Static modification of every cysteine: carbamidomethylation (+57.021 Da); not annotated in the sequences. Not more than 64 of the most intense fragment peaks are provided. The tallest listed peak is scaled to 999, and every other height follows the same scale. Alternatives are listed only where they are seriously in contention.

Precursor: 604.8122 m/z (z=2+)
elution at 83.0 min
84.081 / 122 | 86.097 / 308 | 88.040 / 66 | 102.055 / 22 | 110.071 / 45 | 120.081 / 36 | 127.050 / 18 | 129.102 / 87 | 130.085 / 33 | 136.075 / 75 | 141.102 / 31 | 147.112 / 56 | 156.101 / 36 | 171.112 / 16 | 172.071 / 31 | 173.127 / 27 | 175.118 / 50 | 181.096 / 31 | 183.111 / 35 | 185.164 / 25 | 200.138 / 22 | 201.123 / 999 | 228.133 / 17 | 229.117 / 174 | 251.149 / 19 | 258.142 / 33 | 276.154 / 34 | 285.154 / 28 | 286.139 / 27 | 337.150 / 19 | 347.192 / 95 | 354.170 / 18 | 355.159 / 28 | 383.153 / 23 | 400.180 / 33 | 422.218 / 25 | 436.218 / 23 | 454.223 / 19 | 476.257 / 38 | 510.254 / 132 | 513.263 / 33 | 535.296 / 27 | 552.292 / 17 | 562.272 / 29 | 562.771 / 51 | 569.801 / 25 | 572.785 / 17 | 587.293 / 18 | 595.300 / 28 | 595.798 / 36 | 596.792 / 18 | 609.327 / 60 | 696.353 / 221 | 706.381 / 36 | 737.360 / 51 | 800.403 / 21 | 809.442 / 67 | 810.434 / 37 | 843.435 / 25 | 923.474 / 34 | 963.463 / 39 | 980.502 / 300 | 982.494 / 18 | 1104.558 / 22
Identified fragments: 147.112 y1 | 276.154 y2 | 347.192 y3 | 510.254 y4 | 609.327 y5 | 696.353 y6 | 809.442 y7 | 923.474 y8 | 980.502 y9 | 229.117 b2 | 286.139 b3 | 400.180 b4 | 513.263 b5 | 129.102 y1-H2O | 130.085 y1-NH3 | 963.463 y9-NH3 | 383.153 b4-NH3 | 88.040 a1 | 201.123 a2 | 258.142 a3 | 595.798 prec-H2O 2+ | 171.112 internal IG | 172.071 internal GN | 200.138 internal NL-CO | 228.133 internal NL | 285.154 internal IGN | 84.081 imm. K-NH3 | 86.097 imm. L/I | 102.055 imm. E | 136.075 imm. Y
Possible peptides:
1. DIGNLSVYAEK (confidence 99%)
Modified residues: none
Formula: C53H85N13O19
Theoretical neutral mass: 1207.6085 Da
Bonds covered: 9 of 10
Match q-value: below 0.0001
Source protein: ATP-dependent RNA helicase (BATR1942_01310, A0ABM5LTU3)
Stretches of unproven order: D1-I2

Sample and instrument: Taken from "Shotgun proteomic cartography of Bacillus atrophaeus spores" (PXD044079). Organism of origin: Bacillus atrophaeus ATCC 9372. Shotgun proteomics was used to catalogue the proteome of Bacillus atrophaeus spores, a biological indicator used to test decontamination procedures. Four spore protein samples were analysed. Experimental condition: strain: ATCC 9372; material: spores; extract: SDS-PAGE single band, trypsin digest. The digesting enzyme was trypsin. Measured on Q Exactive HF.